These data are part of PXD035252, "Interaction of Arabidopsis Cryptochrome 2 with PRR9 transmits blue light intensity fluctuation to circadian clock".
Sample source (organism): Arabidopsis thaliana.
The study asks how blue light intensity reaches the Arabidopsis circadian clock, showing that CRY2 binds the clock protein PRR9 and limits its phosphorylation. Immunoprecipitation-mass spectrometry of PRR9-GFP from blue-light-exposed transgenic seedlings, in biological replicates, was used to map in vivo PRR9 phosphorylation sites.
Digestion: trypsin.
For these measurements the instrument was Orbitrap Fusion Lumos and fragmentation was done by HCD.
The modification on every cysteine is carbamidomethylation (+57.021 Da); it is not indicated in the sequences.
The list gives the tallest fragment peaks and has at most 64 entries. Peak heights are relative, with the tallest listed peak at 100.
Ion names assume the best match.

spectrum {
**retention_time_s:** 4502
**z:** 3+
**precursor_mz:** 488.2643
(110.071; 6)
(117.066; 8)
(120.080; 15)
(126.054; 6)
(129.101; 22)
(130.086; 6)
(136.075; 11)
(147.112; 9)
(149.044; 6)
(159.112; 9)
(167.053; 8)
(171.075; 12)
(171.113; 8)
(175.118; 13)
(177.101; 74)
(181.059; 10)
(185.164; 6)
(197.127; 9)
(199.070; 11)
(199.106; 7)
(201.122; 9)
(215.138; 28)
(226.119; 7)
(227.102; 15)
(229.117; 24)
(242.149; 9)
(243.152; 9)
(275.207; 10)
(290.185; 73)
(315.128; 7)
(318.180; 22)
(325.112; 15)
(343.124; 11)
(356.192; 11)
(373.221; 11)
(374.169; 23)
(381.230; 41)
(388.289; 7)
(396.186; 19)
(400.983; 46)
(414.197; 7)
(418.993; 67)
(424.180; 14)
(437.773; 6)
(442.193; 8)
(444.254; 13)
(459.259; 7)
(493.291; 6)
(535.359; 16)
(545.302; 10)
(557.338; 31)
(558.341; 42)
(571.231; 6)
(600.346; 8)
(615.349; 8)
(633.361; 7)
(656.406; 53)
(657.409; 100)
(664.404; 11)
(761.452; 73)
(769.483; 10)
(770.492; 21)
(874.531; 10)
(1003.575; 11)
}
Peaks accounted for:
| m/z | ion |
|---|---|
| 147.112 | y1 +K |
| 275.207 | y2 +K |
| 388.289 | y3 +L |
| 535.359 | y4 +F |
| 664.404 | y5 +E |
| 761.452 | y6 +P |
| 381.230 | y6 2+ |
| 874.531 | y7 +I |
| 437.773 | y7 2+ |
| 1003.575 | y8 +E |
| 129.101 | y1-H2O |
| 130.086 | y1-NH3 |
| 493.291 | y8-H2O 2+ |
| 199.070 | b2-H2O |
| 343.124 | b4-H2O |
| 442.193 | b5-H2O |
| 571.231 | b6-H2O |
| 374.169 | int(PEF) |
| 615.349 | int(PEFLK) |
| 120.080 | imm(F) |
Potential peptides:
#1 ESGSVEIPEFLKK	secure, 99%
Mods: none; Monoisotopic mass: 1461.7715 Da; Error: -0.3 ppm; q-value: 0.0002; Residues whose order the peaks leave open: E1-V5